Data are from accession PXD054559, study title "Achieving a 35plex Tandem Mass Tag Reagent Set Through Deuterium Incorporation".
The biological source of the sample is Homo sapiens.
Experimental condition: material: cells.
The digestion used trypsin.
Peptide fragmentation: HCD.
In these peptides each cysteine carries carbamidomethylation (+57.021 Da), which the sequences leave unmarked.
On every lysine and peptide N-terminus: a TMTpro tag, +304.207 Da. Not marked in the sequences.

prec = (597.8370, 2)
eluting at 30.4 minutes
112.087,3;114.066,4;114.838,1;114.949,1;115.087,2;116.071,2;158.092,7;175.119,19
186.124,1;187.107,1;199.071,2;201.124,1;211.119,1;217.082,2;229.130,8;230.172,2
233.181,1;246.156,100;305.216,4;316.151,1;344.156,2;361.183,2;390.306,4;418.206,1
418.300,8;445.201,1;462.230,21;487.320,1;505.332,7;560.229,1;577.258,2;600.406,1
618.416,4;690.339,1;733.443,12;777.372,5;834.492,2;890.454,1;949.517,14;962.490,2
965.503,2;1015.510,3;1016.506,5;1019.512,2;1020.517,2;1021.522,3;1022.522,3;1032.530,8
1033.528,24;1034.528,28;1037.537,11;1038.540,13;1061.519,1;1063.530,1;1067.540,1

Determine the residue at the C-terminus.
Arginine, i.e. R.

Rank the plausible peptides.
LSLDTDAR, probability 99%

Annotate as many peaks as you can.
* 112.09 = immonium R-NH3
* 158.09 = y1-NH3
* 175.12 = y1
* 199.07 = internal DT-H2O
* 201.12 = internal SL
* 217.08 = internal DT
* 229.13 = y2-NH3
* 246.16 = y2
* 305.22 = whole tag
* 316.15 = internal SLD
* 344.16 = y3-NH3
* 361.18 = y3
* 390.31 = a1
* 418.30 = b1
* 445.20 = y4-NH3
* 462.23 = y4
* 487.32 = b2-H2O
* 505.33 = b2
* 560.23 = y5-NH3
* 577.26 = y5
* 600.41 = b3-H2O
* 618.42 = b3
* 690.34 = y6
* 733.44 = b4
* 777.37 = y7
* 834.49 = b5
* 949.52 = b6

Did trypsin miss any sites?
None were missed.

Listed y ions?
y1, y2, y3, y4, y5, y6 and y7.

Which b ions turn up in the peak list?
b1, b2, b3, b4, b5 and b6.